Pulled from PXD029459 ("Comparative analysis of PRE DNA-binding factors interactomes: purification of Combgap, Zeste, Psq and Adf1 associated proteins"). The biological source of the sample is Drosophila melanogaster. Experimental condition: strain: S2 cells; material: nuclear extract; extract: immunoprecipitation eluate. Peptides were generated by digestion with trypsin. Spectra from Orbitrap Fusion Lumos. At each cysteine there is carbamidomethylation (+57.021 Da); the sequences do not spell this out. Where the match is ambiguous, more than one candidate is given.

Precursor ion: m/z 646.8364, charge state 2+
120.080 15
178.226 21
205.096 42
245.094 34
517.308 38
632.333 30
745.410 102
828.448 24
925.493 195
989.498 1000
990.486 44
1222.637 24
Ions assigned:
120.080 imm F
205.096 b2
245.094 internal PM(+15.99)
517.308 y5
632.333 y6
745.410 y7
828.448 y8-CH4SO
989.498 y9
Likeliest peptide: FGVPM(+15.99)LDAGTIR
Conf.: probable, 90%
Molecular formula: C57H93N15O17S
Mass error: -0.9 ppm
Share of listed intensity explained: 82%
Protein: LP03547p (Srlp, Q9VG69)
Position in protein: 181-192
Stretches of unproven order: F1-G2, P4-M5, A8-R12